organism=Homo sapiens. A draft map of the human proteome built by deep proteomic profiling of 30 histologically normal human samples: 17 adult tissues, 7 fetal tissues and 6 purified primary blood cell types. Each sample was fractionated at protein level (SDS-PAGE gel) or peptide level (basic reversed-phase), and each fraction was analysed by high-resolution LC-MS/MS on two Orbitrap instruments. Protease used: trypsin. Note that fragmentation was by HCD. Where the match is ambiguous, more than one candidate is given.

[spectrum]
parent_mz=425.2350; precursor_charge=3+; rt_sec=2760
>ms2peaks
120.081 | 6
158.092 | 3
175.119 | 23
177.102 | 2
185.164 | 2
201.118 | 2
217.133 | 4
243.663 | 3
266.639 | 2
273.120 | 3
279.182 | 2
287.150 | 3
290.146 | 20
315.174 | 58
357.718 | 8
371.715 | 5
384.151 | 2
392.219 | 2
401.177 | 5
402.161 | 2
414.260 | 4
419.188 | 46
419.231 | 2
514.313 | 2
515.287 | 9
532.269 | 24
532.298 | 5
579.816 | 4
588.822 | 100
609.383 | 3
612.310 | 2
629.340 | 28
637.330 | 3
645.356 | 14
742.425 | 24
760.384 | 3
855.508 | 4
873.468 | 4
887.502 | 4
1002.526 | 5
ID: PFRLDLLEDR
Posterior probability: 99%
Chemical formula: C57H92N16O17
Precursor mass error: +0.4 ppm
Share of listed intensity explained: 89%
What each peak is: immonium F 120.081 | y1-NH3 158.092 | y1 175.119 | b3²⁺ 201.118 | a2 217.133 | y4²⁺ 266.639 | y2-NH3 273.120 | y2 290.146 | b5²⁺ 315.174 | b6²⁺ 371.715 | y3-H2O 401.177 | y3-NH3 402.161 | y3 419.188 | p-H2O³⁺ 419.231 | b4 514.313 | y8²⁺ 515.287 | y4 532.269 | y9-H2O²⁺ 579.816 | y9²⁺ 588.822 | b5-NH3 612.310 | b5 629.340 | y5 645.356 | b6 742.425 | y6 760.384 | b7 855.508 | y7 873.468